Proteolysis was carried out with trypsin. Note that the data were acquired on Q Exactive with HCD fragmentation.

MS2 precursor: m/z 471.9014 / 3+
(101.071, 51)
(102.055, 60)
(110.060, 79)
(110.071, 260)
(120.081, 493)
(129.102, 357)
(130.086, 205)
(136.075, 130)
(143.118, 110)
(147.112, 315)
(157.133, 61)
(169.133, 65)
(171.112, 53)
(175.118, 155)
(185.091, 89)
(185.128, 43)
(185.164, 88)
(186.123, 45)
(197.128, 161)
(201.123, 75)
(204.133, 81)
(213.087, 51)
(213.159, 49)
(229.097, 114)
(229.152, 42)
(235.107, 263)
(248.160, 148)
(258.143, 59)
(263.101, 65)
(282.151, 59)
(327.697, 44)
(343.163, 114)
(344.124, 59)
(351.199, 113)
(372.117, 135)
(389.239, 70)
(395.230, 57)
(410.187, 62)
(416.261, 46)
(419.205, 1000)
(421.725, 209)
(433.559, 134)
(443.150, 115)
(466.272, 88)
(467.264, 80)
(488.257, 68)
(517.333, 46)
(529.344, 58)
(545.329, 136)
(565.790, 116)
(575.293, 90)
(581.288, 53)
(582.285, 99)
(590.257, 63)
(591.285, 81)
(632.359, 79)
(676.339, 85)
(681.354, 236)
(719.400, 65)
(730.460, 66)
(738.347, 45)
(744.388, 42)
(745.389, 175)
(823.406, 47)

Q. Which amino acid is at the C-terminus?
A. K, that is, lysine.

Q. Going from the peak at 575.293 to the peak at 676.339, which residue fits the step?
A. Observed difference: 101.046. Matching residue: threonine (T). Residue mass: 101.048.

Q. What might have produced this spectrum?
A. DPAHGLFTSHFGK
Match probability: 99%
Alternatives: -

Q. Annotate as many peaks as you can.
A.
- 147.112: y1
- 204.133: y2
- 351.199: y3
- 488.257: y4
- 575.293: y5
- 676.339: y6
- 823.406: y7
- 565.790: y10++
- 433.559: y12+++
- 213.087: b2
- 591.285: b6
- 738.347: b7
- 129.102: y1-H2O
- 130.086: y1-NH3
- 186.123: y2-H2O
- 185.091: a2
- 110.071: H immonium
- 120.081: F immonium